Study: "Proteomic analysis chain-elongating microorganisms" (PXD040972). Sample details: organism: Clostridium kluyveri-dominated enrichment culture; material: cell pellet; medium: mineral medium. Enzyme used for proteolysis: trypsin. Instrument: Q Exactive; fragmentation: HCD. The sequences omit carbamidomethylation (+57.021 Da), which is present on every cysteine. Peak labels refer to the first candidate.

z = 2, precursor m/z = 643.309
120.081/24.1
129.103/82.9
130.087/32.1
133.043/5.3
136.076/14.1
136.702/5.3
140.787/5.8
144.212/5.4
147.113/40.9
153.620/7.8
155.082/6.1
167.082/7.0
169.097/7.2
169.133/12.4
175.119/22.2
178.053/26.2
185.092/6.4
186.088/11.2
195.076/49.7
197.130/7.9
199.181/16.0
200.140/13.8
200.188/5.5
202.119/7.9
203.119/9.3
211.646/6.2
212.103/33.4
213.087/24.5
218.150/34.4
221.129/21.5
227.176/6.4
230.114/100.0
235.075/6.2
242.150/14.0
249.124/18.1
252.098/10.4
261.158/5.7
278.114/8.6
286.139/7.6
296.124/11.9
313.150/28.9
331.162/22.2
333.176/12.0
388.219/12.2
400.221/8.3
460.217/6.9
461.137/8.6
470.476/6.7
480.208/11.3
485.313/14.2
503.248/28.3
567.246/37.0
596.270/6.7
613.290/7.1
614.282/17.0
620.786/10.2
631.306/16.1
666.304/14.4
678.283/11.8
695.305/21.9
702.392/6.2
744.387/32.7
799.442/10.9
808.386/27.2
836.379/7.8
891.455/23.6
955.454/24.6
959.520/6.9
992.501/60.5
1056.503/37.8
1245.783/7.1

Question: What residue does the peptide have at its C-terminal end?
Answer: That is lysine (K).

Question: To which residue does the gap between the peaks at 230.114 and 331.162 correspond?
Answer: gap=101.048; residue=threonine (T); residue mass=101.048

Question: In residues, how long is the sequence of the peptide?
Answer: Residues: 11.

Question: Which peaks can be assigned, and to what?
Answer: {"immonium F": 120.081, "y1-H2O": 129.103, "y1-NH3": 130.087, "y1": 147.113, "y2-H2O": 200.140, "a2": 202.119, "b2-H2O": 212.103, "b2-NH3": 213.087, "y2": 218.150, "int TF-CO": 221.129, "b2": 230.114, "int SM[+15.9949]": 235.075, "int LQ": 242.150, "int TF": 249.124, "int FL": 261.158, "b3-H2O": 313.150, "b3": 331.162, "y3": 333.176, "b4-H2O": 460.217, "y4": 480.208, "y5-CH4SO": 503.248, "y5": 567.246, "y6-CH4SO": 631.306, "y6-NH3": 678.283, "y6": 695.305, "y7-CH4SO": 744.387, "y7": 808.386, "y8-CH4SO": 891.455, "y8": 955.454, "y9-CH4SO": 992.501, "y9": 1056.503}

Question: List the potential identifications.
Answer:
- TQTFLQSM[+15.9949]DAK (prob. 99%)

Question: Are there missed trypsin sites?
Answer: None present.

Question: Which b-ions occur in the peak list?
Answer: b2 and b3.

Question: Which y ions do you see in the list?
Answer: y1, y2, y3, y4, y5, y6, y7, y8 and y9.